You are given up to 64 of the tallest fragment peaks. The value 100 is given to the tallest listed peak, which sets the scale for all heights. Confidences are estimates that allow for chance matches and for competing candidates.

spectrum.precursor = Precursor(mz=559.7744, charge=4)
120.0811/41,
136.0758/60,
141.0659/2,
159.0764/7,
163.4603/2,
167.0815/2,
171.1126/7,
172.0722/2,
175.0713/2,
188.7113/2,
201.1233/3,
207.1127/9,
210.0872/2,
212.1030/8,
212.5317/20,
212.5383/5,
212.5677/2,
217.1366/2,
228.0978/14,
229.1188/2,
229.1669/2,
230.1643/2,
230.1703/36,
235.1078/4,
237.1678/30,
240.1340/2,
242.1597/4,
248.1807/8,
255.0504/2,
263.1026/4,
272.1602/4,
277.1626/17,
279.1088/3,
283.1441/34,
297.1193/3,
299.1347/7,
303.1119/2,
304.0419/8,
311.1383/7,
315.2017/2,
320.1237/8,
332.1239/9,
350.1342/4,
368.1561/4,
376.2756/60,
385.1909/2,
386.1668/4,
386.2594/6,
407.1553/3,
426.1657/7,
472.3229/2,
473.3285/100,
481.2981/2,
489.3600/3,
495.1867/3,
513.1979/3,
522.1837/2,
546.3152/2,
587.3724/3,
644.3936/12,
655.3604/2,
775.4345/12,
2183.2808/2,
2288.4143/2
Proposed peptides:
#1 YFDSFGDLSSASAIMGNPK[+229.1629] [90%]
PTMs: a TMT 6/10/11-plex tag on K19
Molecular formula: C97[13C]4H151N22[15N]O32S
Mass error: -1.6 ppm
Bond coverage: 8 of 18
Neutral mass: 2235.068 Da
Stretches of unproven order: Y1-F2, F5-I14
Fragment assignments: imm. F 120.0811 | imm. Y 136.0758 | int(SA-H2O) 141.0659 | int(SA) 159.0764 | int(GN) 172.0722 | int(SS) 175.0713 | int(LS) 201.1233 | int(SF-CO) 207.1127 | int(NP) 212.1030 | int(DL) 229.1188 | cleaved tag 230.1703 | int(SF) 235.1078 | y2^2 237.1678 | int(FD) 263.1026 | int(SAI) 272.1602 | a2 283.1441 | int(MGN) 303.1119 | b2 311.1383 | int(FGD) 320.1237 | int(FDS-H2O) 332.1239 | int(FDS) 350.1342 | y1 376.2756 | int(DSFG) 407.1553 | b3 426.1657 | y2 473.3285 | b4-H2O 495.1867 | b4 513.1979 | y3 587.3724 | y4 644.3936 | y5 775.4345

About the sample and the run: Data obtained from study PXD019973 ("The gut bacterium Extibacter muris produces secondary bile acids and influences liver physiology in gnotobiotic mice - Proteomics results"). The material is from Mus musculus. Conditions of this sample: material: liver. enzyme=trypsin. Data were collected on Q Exactive HF.